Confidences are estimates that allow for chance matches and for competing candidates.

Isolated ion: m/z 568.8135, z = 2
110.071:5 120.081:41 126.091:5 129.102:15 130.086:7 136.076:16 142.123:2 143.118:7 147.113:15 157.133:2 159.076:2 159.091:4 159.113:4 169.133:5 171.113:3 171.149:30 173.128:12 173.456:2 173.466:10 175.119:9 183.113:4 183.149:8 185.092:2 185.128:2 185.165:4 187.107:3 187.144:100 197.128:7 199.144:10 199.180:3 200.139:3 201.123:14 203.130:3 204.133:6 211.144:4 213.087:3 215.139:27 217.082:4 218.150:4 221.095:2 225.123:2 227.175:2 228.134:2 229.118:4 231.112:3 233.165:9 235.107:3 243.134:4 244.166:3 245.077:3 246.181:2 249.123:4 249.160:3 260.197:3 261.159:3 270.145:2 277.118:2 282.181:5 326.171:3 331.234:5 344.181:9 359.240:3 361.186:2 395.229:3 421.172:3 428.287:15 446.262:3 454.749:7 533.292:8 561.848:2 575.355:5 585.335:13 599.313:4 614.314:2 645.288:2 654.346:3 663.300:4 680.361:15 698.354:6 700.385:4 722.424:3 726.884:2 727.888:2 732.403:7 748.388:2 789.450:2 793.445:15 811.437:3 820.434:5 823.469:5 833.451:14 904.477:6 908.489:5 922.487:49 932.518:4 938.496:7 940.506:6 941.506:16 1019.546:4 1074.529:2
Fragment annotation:
147.11	y1 +K
260.20	y2 +L
331.23	y3 +A
446.26	y4 +D
533.29	y5 +S
680.36	y6 +F
793.45	y7 +L
922.49	y8 +E
215.14	b2 +TI
344.18	b3 +E
129.10	y1-H2O
130.09	y1-NH3
904.48	y8-H2O
197.13	b2-H2O
326.17	b3-H2O
187.14	a2
157.13	int(AL-CO)
185.13	int(AL)
225.12	int(IE-H2O)
233.17	int(LF-CO)
235.11	int(FS)
243.13	int(IE)
261.16	int(LF)
421.17	int(FSDA)
120.08	Imm-F
Putative peptide: TIELFSDALK - 99%
Molecular formula: C52H85N11O17; Calculated mass: 1135.6125 Da; Error: -0.0 ppm; Explained intensity: 48%; Bonds covered: 8 of 9; Measured neutral mass: 1135.612 Da; Residues the ladder does not order: T1-I2

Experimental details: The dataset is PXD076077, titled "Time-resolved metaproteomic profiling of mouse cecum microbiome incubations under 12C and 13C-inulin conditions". Proteins were digested with trypsin. Mass spectrometer Orbitrap Fusion, fragmentation HCD.